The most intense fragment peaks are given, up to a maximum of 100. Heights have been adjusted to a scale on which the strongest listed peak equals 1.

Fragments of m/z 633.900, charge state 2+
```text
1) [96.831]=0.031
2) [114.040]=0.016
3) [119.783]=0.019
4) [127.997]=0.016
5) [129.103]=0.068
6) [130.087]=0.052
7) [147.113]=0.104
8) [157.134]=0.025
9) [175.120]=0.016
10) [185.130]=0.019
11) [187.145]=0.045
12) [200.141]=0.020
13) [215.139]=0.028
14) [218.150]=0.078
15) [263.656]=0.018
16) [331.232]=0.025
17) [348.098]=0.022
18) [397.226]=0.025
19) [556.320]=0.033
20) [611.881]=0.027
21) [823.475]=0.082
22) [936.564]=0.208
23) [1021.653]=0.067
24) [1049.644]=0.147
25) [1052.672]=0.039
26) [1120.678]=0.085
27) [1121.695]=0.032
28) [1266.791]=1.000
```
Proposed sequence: TLAGPRGGLILAK
Estimated confidence: 90%
Modifications: none; Molecular formula: C57H103N17O15; Monoisotopic mass: 1265.7820 Da; Matched intensity: 87%; Cleavages seen: 5 of 12; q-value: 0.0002; Neutral mass: 1265.785 Da
Peak assignments: 129.103 (y(1)-H2O) | 130.087 (y(1)-NH3) | 147.113 (y(1)) | 187.145 (a(2)) | 200.141 (y(2)-H2O) | 215.139 (b(2)) | 218.150 (y(2)) | 331.232 (y(3)) | 823.475 (b(9)) | 936.564 (b(10)) | 1021.653 (a(11)) | 1049.644 (b(11)) | 1052.672 (y(11)) | 1120.678 (b(12)) | 1266.791 (precursor)

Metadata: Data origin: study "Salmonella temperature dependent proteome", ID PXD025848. Sample: Salmonella enterica subsp. enterica serovar Typhimurium str. 14028S. The sample: strain: 14028s (NCTC 12023); genotype: wild type; material: whole cell lysate; treatment: growth temperature 20 °C; medium: LB medium. Peptides were produced with trypsin as the protease. The experiment used Q Exactive as its mass spectrometer.